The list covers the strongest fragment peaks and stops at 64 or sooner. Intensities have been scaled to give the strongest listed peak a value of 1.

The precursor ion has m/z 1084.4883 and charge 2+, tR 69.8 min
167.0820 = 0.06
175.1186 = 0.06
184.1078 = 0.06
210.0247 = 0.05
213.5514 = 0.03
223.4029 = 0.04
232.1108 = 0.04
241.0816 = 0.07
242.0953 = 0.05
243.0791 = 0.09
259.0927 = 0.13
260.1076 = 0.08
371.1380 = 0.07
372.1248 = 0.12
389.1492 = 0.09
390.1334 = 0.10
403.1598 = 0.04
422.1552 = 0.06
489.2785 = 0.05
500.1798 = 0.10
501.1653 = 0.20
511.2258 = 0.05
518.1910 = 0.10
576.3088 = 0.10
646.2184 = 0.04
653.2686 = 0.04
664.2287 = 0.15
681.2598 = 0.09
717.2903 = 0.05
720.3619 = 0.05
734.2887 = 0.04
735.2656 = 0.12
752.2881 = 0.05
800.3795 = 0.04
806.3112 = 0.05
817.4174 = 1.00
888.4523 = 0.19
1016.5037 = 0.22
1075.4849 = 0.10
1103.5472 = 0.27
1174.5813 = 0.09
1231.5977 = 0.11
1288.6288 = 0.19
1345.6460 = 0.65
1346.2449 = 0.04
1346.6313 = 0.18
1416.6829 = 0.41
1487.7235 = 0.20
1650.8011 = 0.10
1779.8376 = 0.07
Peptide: QMEEYAAGGGASGAAPGSSSGGLR
Certainty: high
Modifications: none
Molecular formula: C87H138N28O35S
Monoisotopic mass: 2166.9600 Da
Precursor mass error: +0.9 ppm
Matched intensity: 89%
Bond coverage: 17 of 23
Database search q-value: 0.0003
Observed mass: 2166.962 Da
Matched peaks:
y9: 817.4174
y17: 1345.6460
y18: 1416.6829
y13: 1103.5472
y12: 1016.5037
y19: 1487.7235
b4-17: 501.1653
y16: 1288.6288
y10: 888.4523
b5-17: 664.2287
int(EE): 259.0927
b3-17: 372.1248
b6-17: 735.2656
y15: 1231.5977
y6: 576.3088
b4-18: 500.1798
y20: 1650.8011
precursor-18^2: 1075.4849
int(MEE): 390.1334
b4: 518.1910
b2-17: 243.0791
b5: 681.2598
y14: 1174.5813
b3: 389.1492
b2: 260.1076
int(EE-18): 241.0816
b3-18: 371.1380
y21: 1779.8376
int(EEY): 422.1552
y1: 175.1186
b6: 752.2881
y5: 489.2785
y8: 720.3619
b2-18: 242.0953
b7-17: 806.3112
a2: 232.1108
b6-18: 734.2887
y9-17: 800.3795

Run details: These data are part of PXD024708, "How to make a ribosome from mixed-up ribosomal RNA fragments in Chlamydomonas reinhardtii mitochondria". Source organism: Chlamydomonas reinhardtii. The study characterises the mitochondrial ribosome of the green alga Chlamydomonas reinhardtii by biochemistry, cryo-EM, cryo-ET and amiRNA knockdowns. Mitoribosomes were isolated from purified mitochondria by sucrose density gradients, and gradient fractions were analysed by nanoLC-MS/MS to identify their protein composition. Only one run is deposited here. Methanol/ammonium acetate precipitation, DTT reduction, iodoacetamide alkylation, trypsin digestion; nanoLC (C18, 160 min gradient) on Q Exactive Plus, positive mode DDA, HCD top10. The digest was prepared with trypsin.